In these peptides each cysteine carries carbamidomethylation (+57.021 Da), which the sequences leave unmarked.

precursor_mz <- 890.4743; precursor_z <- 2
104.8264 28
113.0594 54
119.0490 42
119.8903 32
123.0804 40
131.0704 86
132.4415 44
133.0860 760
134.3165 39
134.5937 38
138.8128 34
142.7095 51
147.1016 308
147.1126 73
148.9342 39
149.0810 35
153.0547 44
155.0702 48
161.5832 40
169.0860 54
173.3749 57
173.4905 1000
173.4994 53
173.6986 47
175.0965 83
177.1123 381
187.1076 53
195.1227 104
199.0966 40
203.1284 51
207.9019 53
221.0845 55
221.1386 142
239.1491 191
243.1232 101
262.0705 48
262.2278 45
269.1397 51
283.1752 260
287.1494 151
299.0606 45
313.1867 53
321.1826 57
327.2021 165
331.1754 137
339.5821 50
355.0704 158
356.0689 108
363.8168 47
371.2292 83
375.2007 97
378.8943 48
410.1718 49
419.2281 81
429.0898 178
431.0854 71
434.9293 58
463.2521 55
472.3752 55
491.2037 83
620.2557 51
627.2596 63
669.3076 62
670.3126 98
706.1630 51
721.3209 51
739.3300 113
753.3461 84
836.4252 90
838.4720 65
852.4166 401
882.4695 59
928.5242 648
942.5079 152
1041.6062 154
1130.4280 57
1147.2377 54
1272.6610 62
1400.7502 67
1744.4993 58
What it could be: {"FVM[+31.9898]TDLLPGTWQVLK": 0.35}
Observed mass: 1778.934 Da
Fragment assignments:
y8 928.5242
b7 852.4166
y9 1041.6062
b6 739.3300
y1 147.1126
b6-H2O 721.3209
b3 410.1718

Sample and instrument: Digested with trypsin. The fragmentation method was HCD, and the measurements were made on Orbitrap Fusion.